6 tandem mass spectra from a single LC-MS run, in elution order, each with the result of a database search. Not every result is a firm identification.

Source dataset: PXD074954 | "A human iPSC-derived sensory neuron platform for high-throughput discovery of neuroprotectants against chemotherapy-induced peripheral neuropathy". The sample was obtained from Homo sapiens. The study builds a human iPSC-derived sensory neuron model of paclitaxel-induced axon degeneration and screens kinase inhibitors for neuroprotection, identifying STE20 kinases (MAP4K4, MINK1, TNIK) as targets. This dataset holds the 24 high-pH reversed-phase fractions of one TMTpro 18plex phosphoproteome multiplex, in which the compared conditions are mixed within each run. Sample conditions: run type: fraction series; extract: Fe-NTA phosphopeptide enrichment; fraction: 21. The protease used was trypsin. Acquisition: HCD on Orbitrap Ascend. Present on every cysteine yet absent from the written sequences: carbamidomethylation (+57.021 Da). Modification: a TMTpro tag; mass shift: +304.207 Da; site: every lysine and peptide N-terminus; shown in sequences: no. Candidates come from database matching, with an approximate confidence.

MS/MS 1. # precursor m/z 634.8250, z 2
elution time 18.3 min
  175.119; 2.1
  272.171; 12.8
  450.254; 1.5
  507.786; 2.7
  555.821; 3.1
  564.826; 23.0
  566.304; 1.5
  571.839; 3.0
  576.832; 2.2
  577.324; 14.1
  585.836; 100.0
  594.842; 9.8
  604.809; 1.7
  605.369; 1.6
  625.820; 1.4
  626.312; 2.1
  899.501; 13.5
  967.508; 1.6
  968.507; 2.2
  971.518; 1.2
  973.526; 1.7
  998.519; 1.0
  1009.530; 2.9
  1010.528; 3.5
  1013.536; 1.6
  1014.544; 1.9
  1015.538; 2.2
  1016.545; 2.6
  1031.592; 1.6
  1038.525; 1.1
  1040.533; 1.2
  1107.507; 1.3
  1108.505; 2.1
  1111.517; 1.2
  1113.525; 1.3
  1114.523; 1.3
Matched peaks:
175.119,y1+ +R
272.171,y2+ +P
605.369,b3+ +GSR
566.304,y5-H3PO4+
899.501,b6-H3PO4+
450.254,b6-H3PO4++
585.836,parent-H3PO4++
625.820,parent-H2O++
626.312,parent-NH3++
Proposed peptide: GSRPQS(+79.97)PR (0.90)
Elemental formula: C43[13C]7H87N16[15N]2O18P
Bond coverage: 3 of 7
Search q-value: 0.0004
Protein's organism: Homo sapiens

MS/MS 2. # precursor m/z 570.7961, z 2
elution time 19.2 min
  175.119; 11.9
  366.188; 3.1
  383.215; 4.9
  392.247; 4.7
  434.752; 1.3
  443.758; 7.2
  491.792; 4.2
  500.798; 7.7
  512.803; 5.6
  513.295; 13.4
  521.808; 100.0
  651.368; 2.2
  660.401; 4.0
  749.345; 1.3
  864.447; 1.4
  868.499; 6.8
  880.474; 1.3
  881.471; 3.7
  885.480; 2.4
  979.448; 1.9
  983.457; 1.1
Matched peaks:
175.119,y1+ +R
749.345,y6+
392.247,b1+ +S
651.368,y6-H3PO4+
868.499,b6-H3PO4+
434.752,b6-H3PO4++
521.808,parent-H3PO4++
Proposed peptide: SPGPS(+79.97)RR (0.90)
Elemental formula: C38[13C]7H79N14[15N]2O16P
Bond coverage: 2 of 6
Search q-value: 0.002

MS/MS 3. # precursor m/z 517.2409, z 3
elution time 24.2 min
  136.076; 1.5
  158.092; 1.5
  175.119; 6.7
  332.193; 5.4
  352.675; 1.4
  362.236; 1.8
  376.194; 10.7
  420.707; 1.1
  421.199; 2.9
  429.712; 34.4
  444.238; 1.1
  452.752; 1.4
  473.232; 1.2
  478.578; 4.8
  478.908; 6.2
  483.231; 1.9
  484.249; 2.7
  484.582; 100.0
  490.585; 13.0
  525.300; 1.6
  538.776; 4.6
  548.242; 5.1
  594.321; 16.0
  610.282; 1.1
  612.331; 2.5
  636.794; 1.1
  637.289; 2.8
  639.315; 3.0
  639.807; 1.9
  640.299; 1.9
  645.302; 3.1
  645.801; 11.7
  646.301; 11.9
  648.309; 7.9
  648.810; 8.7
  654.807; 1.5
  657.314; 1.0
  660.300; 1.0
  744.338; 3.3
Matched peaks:
175.119,y1+ +R
376.194,y3+ +SN
548.242,y5+ +GD
352.675,y6++ +R
429.712,y8++ +PG
362.236,b1+ +G
525.300,b2+ +Y
158.092,y1-NH3+
744.338,y7-NH3+
420.707,y8-H2O++
421.199,y8-NH3++
594.321,b3-H3PO4+
452.752,b6-H3PO4++
538.776,b8-H3PO4++
639.315,b10-H3PO4++
484.582,parent-H3PO4+++
483.231,int PGRGD
136.076,imm Y
Proposed peptide: GYS(+79.97)PGRGDSNR (0.99)
Elemental formula: C54[13C]7H98N19[15N]2O24P
Bond coverage: 7 of 10
Protein's organism: Homo sapiens

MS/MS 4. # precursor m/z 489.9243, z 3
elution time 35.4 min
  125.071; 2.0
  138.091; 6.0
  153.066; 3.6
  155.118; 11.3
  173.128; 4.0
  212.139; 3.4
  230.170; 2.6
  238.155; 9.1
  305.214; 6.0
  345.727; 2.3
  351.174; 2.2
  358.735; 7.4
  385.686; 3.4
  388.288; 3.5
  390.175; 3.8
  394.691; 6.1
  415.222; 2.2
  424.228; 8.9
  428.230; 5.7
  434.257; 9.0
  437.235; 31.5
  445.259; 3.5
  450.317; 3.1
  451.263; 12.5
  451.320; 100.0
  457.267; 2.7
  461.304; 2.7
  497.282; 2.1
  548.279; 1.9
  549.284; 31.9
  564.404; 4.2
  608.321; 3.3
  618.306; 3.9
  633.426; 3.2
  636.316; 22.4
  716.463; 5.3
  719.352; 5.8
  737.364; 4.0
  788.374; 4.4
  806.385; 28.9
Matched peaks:
451.320,y1+ +K
564.404,y2+ +I
434.257,b1+ +E
549.284,b2+ +D
636.316,b3+ +S
737.364,b4+ +T
633.426,y3-H3PO4+
618.306,b3-H2O+
719.352,b4-H2O+
806.385,b5-H3PO4+
608.321,a3+
457.267,parent-H3PO4+++
305.214,tag ion
Proposed peptide: EDSTS(+79.97)IK (0.95)
Elemental formula: C47[13C]14H105N10[15N]4O24P
Bond coverage: 6 of 6
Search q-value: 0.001
Protein's organism: Homo sapiens

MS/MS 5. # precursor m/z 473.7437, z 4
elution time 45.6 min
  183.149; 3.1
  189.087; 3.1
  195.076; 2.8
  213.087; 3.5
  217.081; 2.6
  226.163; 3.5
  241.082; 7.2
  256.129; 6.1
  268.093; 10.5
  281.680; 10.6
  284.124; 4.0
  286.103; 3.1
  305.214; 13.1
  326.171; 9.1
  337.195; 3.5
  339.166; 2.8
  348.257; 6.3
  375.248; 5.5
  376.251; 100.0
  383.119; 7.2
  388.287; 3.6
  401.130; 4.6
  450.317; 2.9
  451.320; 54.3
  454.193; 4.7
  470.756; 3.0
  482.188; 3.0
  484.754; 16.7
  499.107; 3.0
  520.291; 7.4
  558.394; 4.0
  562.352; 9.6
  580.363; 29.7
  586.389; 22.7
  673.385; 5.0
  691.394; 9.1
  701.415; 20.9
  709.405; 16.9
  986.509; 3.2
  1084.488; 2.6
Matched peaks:
451.320,y1+ +K
226.163,y1++
580.363,y2+ +E
709.405,y3+ +E
376.251,b1+ +A
586.389,b3+ +PI
701.415,b4+ +D
1084.488,b7+ +TS(+79.97)D
562.352,y2-H2O+
281.680,y2-H2O++
691.394,y3-H2O+
986.509,b7-H3PO4+
348.257,a1+
558.394,a3+
189.087,int DT-CO
217.081,int DT
326.171,int PID
499.107,int DTS(+79.97)D
305.214,tag ion
Proposed peptide: APIDTS(+79.97)DVEEK (0.70); or APIDT(+79.97)SDVEEK (0.30)
Protein's organism: Homo sapiens

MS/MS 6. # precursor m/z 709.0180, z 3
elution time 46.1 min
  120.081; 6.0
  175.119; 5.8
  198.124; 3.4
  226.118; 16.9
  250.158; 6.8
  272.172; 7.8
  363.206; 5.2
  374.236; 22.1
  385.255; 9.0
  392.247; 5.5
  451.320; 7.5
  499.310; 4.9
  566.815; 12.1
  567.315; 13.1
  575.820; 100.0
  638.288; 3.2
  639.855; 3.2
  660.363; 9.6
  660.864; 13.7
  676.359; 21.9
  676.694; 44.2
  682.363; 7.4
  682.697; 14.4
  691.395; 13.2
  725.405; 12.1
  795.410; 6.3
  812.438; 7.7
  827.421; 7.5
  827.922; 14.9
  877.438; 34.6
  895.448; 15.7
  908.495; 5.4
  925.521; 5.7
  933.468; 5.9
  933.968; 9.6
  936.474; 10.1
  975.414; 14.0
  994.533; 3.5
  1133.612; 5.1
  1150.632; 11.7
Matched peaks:
175.119,y1+ +R
272.172,y2+ +P
499.310,y4+ +AR
250.158,y4++
725.405,y6+ +PE
363.206,y6++
812.438,y7+ +S
925.521,y8+ +L
1150.632,y10+ +PQ
575.820,y10++
827.421,y15++
975.414,b6+
795.410,y7-NH3+
908.495,y8-NH3+
1133.612,y10-NH3+
566.815,y10-H2O++
638.288,b3-H2O+
877.438,b6-H3PO4+
676.359,parent-H3PO4+++
198.124,int PQ-CO
226.118,int PQ
120.081,imm F
567.315,y10-H2O++ iso1
676.694,parent-H3PO4+++ iso1
827.922,y15++ iso1
Proposed peptide: S(+79.97)PSFGDPQLSPEARPR (0.85); or SPS(+79.97)FGDPQLSPEARPR (0.15)
Elemental formula: C83[13C]7H143N24[15N]2O31P
Bond coverage: 8 of 15
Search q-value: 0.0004
Protein's organism: Homo sapiens